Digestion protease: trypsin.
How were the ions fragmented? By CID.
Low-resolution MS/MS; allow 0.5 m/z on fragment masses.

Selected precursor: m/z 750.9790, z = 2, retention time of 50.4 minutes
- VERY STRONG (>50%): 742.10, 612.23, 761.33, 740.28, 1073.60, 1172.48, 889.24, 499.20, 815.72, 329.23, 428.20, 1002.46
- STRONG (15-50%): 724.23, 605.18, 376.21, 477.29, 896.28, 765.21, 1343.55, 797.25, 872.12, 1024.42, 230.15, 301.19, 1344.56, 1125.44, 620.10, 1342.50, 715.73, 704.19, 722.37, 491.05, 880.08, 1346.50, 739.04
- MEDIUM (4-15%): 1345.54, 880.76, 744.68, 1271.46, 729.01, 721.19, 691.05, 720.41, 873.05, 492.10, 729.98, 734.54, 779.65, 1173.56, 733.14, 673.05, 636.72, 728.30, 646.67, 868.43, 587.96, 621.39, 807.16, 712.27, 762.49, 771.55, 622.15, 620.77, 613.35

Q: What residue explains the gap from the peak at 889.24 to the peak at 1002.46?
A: The gap amounts to 113.22; the matching residue is leucine or isoleucine (L/I) at residue mass 113.08.

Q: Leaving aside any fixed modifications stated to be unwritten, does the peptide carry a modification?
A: Yes, the peptide is modified: a TMT 6/10/11-plex tag on the N-terminus and a TMT 6/10/11-plex tag on K10.

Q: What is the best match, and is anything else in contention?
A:
1. (+229.16)-VVAIQGVQTK(+229.16) (confidence 0.99)

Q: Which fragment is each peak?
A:
376.21  y1
477.29  y2
605.18  y3
704.19  y4
761.33  y5
889.24  y6
1002.46  y7
1073.60  y8
1172.48  y9
329.23  b1
428.20  b2
499.20  b3
612.23  b4
740.28  b5
797.25  b6
896.28  b7
1024.42  b8
1125.44  b9
722.37  b5-18
301.19  a1
712.27  a5
868.43  a7
742.10  precursor-18^2
613.35  b4 13C
762.49  y5 13C
1173.56  y9 13C

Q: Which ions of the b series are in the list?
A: b1, b2, b3, b4, b5, b6, b7, b8 and b9.

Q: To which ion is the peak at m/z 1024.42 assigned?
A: m/z 1024.42 is b8: the first 8 residues (VVAIQGVQ), charge 1+.

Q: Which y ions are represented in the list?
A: y1, y2, y3, y4, y5, y6, y7, y8 and y9.

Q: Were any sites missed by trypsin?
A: No site was missed.